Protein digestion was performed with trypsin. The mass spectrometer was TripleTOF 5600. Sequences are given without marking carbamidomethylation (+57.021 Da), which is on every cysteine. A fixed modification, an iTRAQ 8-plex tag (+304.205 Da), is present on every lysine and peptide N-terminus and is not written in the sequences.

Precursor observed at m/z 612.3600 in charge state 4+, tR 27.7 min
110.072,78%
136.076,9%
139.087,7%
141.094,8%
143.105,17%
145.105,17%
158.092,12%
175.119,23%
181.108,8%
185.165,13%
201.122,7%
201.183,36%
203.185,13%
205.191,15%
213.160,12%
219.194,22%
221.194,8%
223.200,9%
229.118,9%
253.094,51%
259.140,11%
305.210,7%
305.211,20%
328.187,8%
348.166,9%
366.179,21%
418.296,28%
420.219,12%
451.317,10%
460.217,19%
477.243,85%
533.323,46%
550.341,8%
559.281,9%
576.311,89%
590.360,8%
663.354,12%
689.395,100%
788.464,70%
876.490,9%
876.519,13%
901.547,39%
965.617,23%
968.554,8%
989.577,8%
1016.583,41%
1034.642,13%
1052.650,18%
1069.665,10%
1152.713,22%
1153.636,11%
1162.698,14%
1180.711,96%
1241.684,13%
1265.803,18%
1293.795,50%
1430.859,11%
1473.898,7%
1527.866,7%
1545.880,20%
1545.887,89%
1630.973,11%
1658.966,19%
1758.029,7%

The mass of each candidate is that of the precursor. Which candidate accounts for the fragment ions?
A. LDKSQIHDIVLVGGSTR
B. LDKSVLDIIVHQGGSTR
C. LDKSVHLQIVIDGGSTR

(A)
b and y ions that find a matching peak: 19 for A, 7 for B and 7 for C.

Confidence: near certain
Peak annotations:
110.072 → Imm-H
158.092 → y1-NH3
175.119 → y1
185.165 → int. IV-CO
201.122 → int. DI-CO
213.160 → int. IV
229.118 → int. DI
253.094 → int. HD
259.140 → y2-NH3
305.211 → cleaved tag
328.187 → int. DIV
366.179 → int. IHD
418.296 → b1
420.219 → y4
460.217 → y5-NH3
477.243 → y5
533.323 → b2
559.281 → y6-NH3
576.311 → y6
689.395 → y7
788.464 → y8
901.547 → y9
965.617 → b3
1016.583 → y10
1034.642 → b4-H2O
1052.650 → b4
1152.713 → a5
1153.636 → y11
1162.698 → b5-H2O
1180.711 → b5
1265.803 → a6
1293.795 → b6
1430.859 → b7
1527.866 → b8-H2O
1545.887 → b8
1630.973 → a9
1658.966 → b9
1758.029 → b10